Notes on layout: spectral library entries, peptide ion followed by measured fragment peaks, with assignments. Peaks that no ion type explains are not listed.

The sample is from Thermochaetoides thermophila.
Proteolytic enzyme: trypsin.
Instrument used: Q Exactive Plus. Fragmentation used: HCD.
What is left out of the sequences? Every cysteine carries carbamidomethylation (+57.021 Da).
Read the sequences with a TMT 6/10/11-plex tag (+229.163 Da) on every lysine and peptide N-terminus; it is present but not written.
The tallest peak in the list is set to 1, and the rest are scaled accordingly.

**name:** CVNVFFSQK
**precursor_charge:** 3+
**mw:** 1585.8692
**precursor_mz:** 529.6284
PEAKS
  120.080	1.000 immonium F
  216.097	0.024 SQ internal
  230.169	0.156 whole tag
  376.274	0.760 y1
  390.199	0.066 b1
  487.306	0.113 y2-NH3
  489.268	0.088 b2
  504.333	0.236 y2
  573.352	0.041 y3-H2O
  574.336	0.034 y3-NH3
  575.315	0.023 a3
  591.365	0.628 y3
  603.310	0.648 b3
  674.384	0.161 a4
  702.378	0.820 b4
  720.424	0.051 y4-H2O
  738.433	0.448 y4
  821.455	0.050 a5
  849.447	0.347 b5
  885.500	0.070 y5
$$$$
Probability correct: 0.99

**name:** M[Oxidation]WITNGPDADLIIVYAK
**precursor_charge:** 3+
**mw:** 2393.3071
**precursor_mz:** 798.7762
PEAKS
  136.075	0.035 immonium Y
  199.180	0.048 LI-CO internal
  213.087	0.044 PD internal
  227.175	0.064 LI internal
  230.170	0.106 whole tag
  270.107	0.045 GPD internal
  376.274	0.414 y1
  377.204	0.044 b1
  399.149	0.206 PDAD internal
  447.311	0.578 y2
  563.285	0.106 b2
  609.371	0.051 y9-NH3²⁺
  610.374	1.000 y3
  612.370	0.061 b3-CH4SO
  676.367	0.625 b3
  709.443	0.748 y4
  713.419	0.039 b4-CH4SO
  759.402	0.036 b4-H2O
  777.415	0.376 b4
  822.527	0.629 y5
  827.458	0.071 b5-CH4SO
  884.481	0.045 b6-CH4SO
  891.457	0.416 b5
  930.472	0.032 b6-H2O
  935.611	0.178 y6
  948.479	0.317 b6
  1048.695	0.028 y7
  1096.562	0.029 b8-CH4SO
  1143.524	0.036 b8-NH3
  1160.558	0.038 b8
  1231.597	0.035 b9
  1282.623	0.099 b10-CH4SO
  1329.594	0.033 b10-NH3
  1346.622	0.362 b10
  1395.709	0.042 b11-CH4SO
  1459.705	0.153 b11
  1572.794	0.046 b12
$$$$
Probability correct: 0.99

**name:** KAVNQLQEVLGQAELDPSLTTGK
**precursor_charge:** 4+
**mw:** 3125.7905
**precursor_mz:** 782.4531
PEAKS
  167.081	0.088 PS-H2O internal
  185.092	0.161 PS internal
  201.086	0.085 AE internal
  230.169	0.305 whole tag
  376.274	0.311 y1
  433.295	0.388 y2
  466.782	0.156 y7²⁺
  500.321	0.118 b5²⁺
  534.343	0.328 y3
  556.863	0.103 b6²⁺
  620.890	0.242 b7²⁺
  635.391	0.707 y4
  685.412	0.846 b8²⁺
  734.946	1.000 b9²⁺
  748.473	0.087 y5
  791.488	0.469 b10²⁺
  819.992	0.170 b11²⁺
  820.501	0.285 b11²⁺ M+1
  835.509	0.102 y6
  884.029	0.359 b12²⁺
  919.551	0.111 b13²⁺
  920.049	0.158 b13²⁺ M+1
  932.558	0.671 y7
  984.066	0.224 b14²⁺
  1047.592	0.196 y8
  1089.608	0.084 b16-NH3²⁺
  1098.125	0.304 b16²⁺
$$$$
Probability correct: 0.99

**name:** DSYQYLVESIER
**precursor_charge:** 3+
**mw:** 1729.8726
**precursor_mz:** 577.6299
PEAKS
  101.071	0.024 immonium Q
  136.075	0.629 immonium Y
  158.092	0.013 y1-NH3
  175.118	0.141 y1
  185.164	0.044 LV-CO internal
  201.123	0.040 SI internal
  213.159	0.020 LV internal
  229.118	0.034 VE internal
  230.169	0.035 whole tag
  249.159	0.039 YL-CO internal
  277.154	0.020 YL internal
  287.134	0.050 y2-NH3
  298.139	0.013 VES-H2O internal
  304.160	0.042 y2
  316.149	0.024 VES internal
  345.196	0.031 b1
  400.217	0.015 y3-NH3
  404.233	0.016 a2
  417.245	0.042 y3
  432.228	0.180 b2
  487.247	0.014 y4-NH3
  504.276	0.302 y4
  567.296	0.083 a3
  595.291	0.381 b3
  615.308	0.075 y5-H2O
  633.319	0.556 y5
  695.355	0.101 a4
  714.377	0.019 y6-H2O
  723.350	1.000 b4
  732.387	0.751 y6
  845.471	0.280 y7
  858.417	0.123 a5
  869.388	0.037 b5-NH3
  886.412	0.598 b5
  971.501	0.019 a6
  982.472	0.024 b6-NH3
  999.497	0.131 b6
  1008.534	0.190 y8
$$$$
Probability correct: 0.99

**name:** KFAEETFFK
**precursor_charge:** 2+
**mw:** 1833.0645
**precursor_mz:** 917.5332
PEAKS
  230.170	1.000 whole tag
  376.275	0.502 y1
  523.343	0.340 y2
  559.433	0.171 a1
  582.837	0.102 b6²⁺
  587.427	0.593 b1
  656.370	0.072 b7²⁺
  670.412	0.199 y3
  706.500	0.075 a2
  734.495	0.206 b2
  771.458	0.235 y4
  777.539	0.049 a3
  805.534	0.158 b3
  882.489	0.053 y5-H2O
  900.503	0.204 y5
  906.580	0.084 a4
  908.532	0.211 prec-H2O²⁺
  934.574	0.302 b4
  1029.544	0.109 y6
  1035.618	0.098 a5
  1063.617	0.263 b5
  1100.578	0.192 y7
  1164.666	0.181 b6
  1247.648	0.367 y8
  1283.735	0.095 a7
  1311.733	0.192 b7
  1430.807	0.063 a8
  1458.798	0.157 b8
$$$$
Probability correct: 0.99